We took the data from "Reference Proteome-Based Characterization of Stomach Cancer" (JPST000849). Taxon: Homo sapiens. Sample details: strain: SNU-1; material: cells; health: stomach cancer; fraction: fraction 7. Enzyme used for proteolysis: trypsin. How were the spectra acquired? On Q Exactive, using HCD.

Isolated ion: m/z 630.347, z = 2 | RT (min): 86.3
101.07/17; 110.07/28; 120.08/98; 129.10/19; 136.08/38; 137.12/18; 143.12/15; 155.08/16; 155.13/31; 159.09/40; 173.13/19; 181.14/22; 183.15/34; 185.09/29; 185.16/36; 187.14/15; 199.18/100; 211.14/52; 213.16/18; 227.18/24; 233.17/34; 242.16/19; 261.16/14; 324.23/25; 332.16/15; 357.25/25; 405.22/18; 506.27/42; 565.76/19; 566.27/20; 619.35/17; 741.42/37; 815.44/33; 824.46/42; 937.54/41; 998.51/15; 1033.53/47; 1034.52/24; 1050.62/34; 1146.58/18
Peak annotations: 155.13 [y1 +K[+8.0142]], 242.16 [y2 +S], 405.22 [y3 +Y], 506.27 [y4 +T], 619.35 [y5 +L], 1033.53 [y8 +NNW], 227.18 [b2 +LL], 137.12 [y1-H2O], 199.18 [a2], 136.08 [immonium Y], 159.09 [immonium W]
Interpretation: LLNNWLTYSK[+8.0142] (prob. 99%)
Theoretical neutral mass: 1258.6801 Da
Bond coverage: 6 of 9
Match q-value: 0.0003
Organism: Homo sapiens
Observed mass: 1258.679 Da
Residues whose order the peaks leave open: N3-W5